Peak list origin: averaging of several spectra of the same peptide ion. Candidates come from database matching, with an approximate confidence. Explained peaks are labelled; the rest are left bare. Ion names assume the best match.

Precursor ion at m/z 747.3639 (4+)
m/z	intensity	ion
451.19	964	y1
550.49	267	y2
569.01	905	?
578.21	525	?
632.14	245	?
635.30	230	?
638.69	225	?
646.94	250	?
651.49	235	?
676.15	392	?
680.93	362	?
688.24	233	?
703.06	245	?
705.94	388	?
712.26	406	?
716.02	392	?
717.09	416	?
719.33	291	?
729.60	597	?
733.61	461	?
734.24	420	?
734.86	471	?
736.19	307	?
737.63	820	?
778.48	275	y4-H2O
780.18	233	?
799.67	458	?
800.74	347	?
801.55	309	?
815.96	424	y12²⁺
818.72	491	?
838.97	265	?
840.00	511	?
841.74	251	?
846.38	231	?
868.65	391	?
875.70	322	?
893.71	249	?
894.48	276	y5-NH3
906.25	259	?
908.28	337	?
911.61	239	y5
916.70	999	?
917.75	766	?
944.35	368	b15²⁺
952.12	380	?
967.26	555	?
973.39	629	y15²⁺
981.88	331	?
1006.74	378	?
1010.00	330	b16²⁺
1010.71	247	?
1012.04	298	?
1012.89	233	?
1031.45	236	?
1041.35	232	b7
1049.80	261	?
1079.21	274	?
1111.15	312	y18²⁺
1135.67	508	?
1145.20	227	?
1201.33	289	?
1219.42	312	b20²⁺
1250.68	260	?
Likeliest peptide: [iTRAQ8plex]-C[Carbamidomethyl]SDVSSTIDSSLTMVMGDDMVK[iTRAQ8plex]
Confidence: highly likely, 90%
Modifications: an iTRAQ 8-plex tag on the N-terminus, carbamidomethylation on C1 and an iTRAQ 8-plex tag on K22
Cleavages seen: 8 of 21
Organism: Arabidopsis thaliana
Order not shown by the fragments: C1-V4, S5-T7, I8-S10, S11-V15, D18-M20

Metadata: The biological material was derived from Arabidopsis thaliana. Fragmentation was carried out by CID. Low-resolution MS/MS; allow 0.5 m/z on fragment masses.